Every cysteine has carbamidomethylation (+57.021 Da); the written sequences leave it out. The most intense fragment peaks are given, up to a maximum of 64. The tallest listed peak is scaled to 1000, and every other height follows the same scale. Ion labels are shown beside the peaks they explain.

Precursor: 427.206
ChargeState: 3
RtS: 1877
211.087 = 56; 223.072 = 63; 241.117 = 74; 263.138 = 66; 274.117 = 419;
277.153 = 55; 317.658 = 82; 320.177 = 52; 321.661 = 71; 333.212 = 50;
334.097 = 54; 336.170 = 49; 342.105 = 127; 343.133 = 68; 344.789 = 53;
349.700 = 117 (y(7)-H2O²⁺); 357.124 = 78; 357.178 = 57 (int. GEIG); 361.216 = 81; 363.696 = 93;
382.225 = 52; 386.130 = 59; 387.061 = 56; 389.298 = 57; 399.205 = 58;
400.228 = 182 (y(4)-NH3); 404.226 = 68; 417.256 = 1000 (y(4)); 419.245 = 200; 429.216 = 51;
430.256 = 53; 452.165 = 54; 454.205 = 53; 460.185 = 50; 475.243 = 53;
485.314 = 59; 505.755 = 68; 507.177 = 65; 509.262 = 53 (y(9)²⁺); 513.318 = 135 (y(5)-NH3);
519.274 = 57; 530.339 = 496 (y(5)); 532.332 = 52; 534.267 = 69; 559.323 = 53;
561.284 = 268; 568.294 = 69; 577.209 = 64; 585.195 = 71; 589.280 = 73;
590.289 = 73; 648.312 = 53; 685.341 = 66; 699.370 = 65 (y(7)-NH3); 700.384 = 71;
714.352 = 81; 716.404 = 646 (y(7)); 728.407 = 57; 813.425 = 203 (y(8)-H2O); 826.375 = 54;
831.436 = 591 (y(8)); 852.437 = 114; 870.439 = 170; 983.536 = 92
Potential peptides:
- FDWDGEIGGKR (99%)
Monoisotopic mass: 1278.5993 Da | Share of listed intensity explained: 45% | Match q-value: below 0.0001 | Source protein: TonB dependent receptor (CCNA_03615, A0A0H3CDK2) | Position in protein: 340-350 | Taxon: Caulobacter vibrioides | Order not shown by the fragments: F1-D2, G5-E6, G8-R11

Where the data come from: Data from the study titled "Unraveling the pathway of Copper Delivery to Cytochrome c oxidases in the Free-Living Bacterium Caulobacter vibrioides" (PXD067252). Sample source (organism): Caulobacter vibrioides NA1000. The sample: strain: NA1000; material: whole cells. Protein cleavage by trypsin. The data come from timsTOF Pro.